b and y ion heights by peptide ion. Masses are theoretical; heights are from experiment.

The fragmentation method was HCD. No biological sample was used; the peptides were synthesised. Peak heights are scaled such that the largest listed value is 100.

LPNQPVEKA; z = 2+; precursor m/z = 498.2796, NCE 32
211.144 7 b2
218.150 15 y2
325.187 4 b3
347.193 8 y3
393.211 1 y7++
441.738 100 y8++
446.261 2 y4
453.246 13 b4
543.314 41 y5
550.298 2 b5
649.367 5 b6
671.372 5 y6
778.409 7 b7
785.415 21 y7
882.468 16 y8

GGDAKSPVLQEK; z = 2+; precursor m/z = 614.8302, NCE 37
115.050 13 b2
147.113 27 y1
230.077 100 b3
276.155 31 y2
301.114 30 b4
307.151 5 b7++
356.685 1 b8++
357.213 4 y6++
404.214 26 y3
413.227 2 b9++
429.209 16 b5
464.777 6 y8++
500.295 7 y9++
516.241 41 b6
517.298 46 y4
557.809 2 y10++
586.320 3 y11++
613.294 4 b7
616.366 8 y5
712.362 31 b8
713.419 74 y6
800.451 79 y7
825.446 16 b9
928.546 17 y8
953.505 4 b10
999.583 4 y9
1082.548 1 b11

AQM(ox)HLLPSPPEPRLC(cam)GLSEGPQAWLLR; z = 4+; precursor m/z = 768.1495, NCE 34
175.119 86 y1
200.103 14 b2
288.203 32 y2
299.144 5 b5++
347.138 9 b3
355.686 5 b6++
401.287 35 y3
442.261 39 y7++
484.197 21 b4
587.366 68 y4
597.281 72 b5
658.404 79 y5
710.365 100 b6
726.049 19 y19+++
786.462 35 y6
792.422 5 b14++
807.418 7 b7
872.437 9 b15++
878.470 19 y15++
883.515 42 y7
894.450 28 b8
900.948 11 b16++
926.996 42 y16++
940.536 44 y8
991.517 7 y17++
1040.044 47 y18++
1069.579 12 y9
1088.570 28 y19++
1156.611 14 y10
1180.613 9 y21++

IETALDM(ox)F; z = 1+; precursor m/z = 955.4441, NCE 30
243.134 66 b2
313.122 100 y2
344.182 63 b3
415.219 74 b4
428.149 72 y3
528.303 18 b5
541.233 32 y4
612.270 11 y5
643.330 30 b6
713.317 12 y6

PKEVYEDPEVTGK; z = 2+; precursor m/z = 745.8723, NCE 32
147.113 5 y1
204.134 15 y2
226.155 47 b2
305.182 37 y3
355.198 41 b3
404.250 16 y4
454.266 19 b4
533.293 2 y5
544.251 2 b9++
617.329 9 b5
630.346 100 y6
697.346 20 y12++
745.373 43 y7
746.372 72 b6
861.399 23 b7
874.415 18 y8
1037.479 45 y9
1087.494 7 b9
1136.547 24 y10
1186.563 9 b10
1265.590 42 y11
1287.610 4 b11
1393.685 3 y12

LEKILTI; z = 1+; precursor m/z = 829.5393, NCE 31
233.150 5 y2
243.134 11 b2
371.229 34 b3
484.313 100 b4
587.413 11 y5
597.397 44 b5
698.445 18 b6
716.455 3 y6

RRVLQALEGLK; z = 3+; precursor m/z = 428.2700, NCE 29
147.113 30 y1
260.197 3 y2
317.218 9 y3
327.214 2 b5++
362.732 5 b6++
419.275 11 b7++
446.261 2 y4
483.796 32 b8++
512.307 100 b9++
559.345 2 y5
568.849 43 b10++
630.382 3 y6
1023.606 3 b9

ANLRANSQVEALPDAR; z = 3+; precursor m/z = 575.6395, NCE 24
175.119 1 y1
186.087 6 b2
229.622 18 y4++
246.156 26 y2
286.164 5 y5++
299.171 1 b3
361.183 2 y3
364.196 7 b7++
386.203 3 y7++
428.225 29 b8++
435.738 7 y8++
458.236 100 y4
477.759 28 b9++
526.310 2 b5
542.281 40 b10++
543.283 2 y10++
571.320 30 y5
577.799 39 b11++
634.341 5 b12++
640.353 8 b6
642.357 53 y6
713.873 2 y13++
727.385 6 b7
770.416 4 y14++
771.400 59 y7
827.437 2 y15++
855.443 37 b8
870.468 18 y8
954.512 13 b9
1083.554 2 b10
1154.591 7 b11
1267.675 2 b12

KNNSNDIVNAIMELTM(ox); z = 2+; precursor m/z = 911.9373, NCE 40
166.053 78 y1
267.101 100 y2
357.188 4 b3
380.185 10 y3
443.225 6 b8++
444.220 2 b4
500.246 11 b9++
535.765 28 b10++
558.263 5 b5
640.268 2 y5
673.290 22 b6
786.374 21 b7
885.442 15 b8
999.485 9 b9
1070.522 22 b10
1183.607 7 b11